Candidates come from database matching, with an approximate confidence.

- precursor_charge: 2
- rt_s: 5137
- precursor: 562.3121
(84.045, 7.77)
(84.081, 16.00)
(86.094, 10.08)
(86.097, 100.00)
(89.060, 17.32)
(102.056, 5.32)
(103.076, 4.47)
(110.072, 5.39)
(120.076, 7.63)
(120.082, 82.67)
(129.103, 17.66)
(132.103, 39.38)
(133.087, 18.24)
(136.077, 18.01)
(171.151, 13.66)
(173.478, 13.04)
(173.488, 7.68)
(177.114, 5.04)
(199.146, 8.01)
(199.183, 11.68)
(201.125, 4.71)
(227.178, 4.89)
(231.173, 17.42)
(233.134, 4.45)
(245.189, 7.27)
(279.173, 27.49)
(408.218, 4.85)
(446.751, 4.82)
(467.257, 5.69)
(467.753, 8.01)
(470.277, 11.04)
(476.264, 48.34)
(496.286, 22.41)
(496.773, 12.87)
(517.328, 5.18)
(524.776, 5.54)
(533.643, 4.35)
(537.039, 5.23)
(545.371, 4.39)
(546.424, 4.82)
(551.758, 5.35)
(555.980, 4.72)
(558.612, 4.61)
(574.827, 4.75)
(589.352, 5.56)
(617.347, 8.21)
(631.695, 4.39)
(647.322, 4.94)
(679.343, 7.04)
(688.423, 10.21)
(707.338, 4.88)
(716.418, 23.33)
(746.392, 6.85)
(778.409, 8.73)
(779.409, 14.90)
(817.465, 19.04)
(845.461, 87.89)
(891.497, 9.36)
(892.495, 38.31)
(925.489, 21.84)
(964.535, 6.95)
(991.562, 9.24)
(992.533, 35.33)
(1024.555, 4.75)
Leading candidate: VVDRFVEFL
Match probability: 99%
Other candidates: none close
Formula: C54H82N12O14
Bond coverage: 7 of 8
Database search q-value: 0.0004
From protein: Importin subunit alpha-7 (KPNA6, O60684)
Residues: 125-133
Organism: Homo sapiens
Observed mass: 1122.610 Da
Residues whose order the peaks leave open: D3-R4
Assignments: Imm-E-H2O (84.05), Imm-L/I (86.10), Imm-E (102.06), Imm-F (120.08), y1+ (132.10), a2+ (171.15), b2+ (199.15), y2+ (279.17), y3+ (408.22), b4+ (470.28), b8++ (496.77), a5+ (589.35), b5+ (617.35), a6+ (688.42), b6+ (716.42), a7+ (817.47), b7+ (845.46), y7+ (925.49), a8+ (964.54), b8+ (992.53), y8+ (1024.56)

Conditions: Derived from Homo sapiens. The peptides were not produced by a protease digestion step. The peptide ions were fragmented by HCD; the mass spectrometer was Orbitrap Fusion.